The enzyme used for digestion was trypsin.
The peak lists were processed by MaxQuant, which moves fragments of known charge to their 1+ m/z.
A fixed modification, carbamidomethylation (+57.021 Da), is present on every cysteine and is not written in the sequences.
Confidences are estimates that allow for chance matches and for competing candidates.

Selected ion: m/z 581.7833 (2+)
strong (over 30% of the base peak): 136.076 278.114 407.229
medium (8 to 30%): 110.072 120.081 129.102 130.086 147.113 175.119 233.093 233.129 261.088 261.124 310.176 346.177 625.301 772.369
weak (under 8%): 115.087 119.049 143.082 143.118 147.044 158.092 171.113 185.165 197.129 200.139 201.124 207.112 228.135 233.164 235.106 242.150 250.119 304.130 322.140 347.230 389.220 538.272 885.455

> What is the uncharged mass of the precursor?
Using (m/z − 1.00728) × 2, the mass is 1161.552 Da.

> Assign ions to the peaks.
| m/z | ion |
|---|---|
| 147.113 | y1 |
| 310.176 | y2 |
| 407.229 | y3 |
| 772.369 | y6 |
| 885.455 | y7 |
| 278.114 | b2 |
| 625.301 | b5 |
| 129.102 | y1-H2O |
| 130.086 | y1-NH3 |
| 389.220 | y3-H2O |
| 261.124 | y4-NH3 2+ |
| 261.088 | b2-NH3 |
| 250.119 | a2 |
| 200.139 | int(NI-CO) |
| 207.112 | int(FS-CO) |
| 228.135 | int(NI) |
| 235.106 | int(FS) |
| 120.081 | Imm-F |
| 136.076 | Imm-Y |

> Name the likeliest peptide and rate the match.
YNIFSMPYK
Conf.: firm, 99%
Not ruled out: none found

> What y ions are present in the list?
y1, y2, y3, y6 and y7.

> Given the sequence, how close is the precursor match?
Calculated m/z 581.7837 implies an error of -0.7 ppm.

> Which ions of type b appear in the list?
b2 and b5.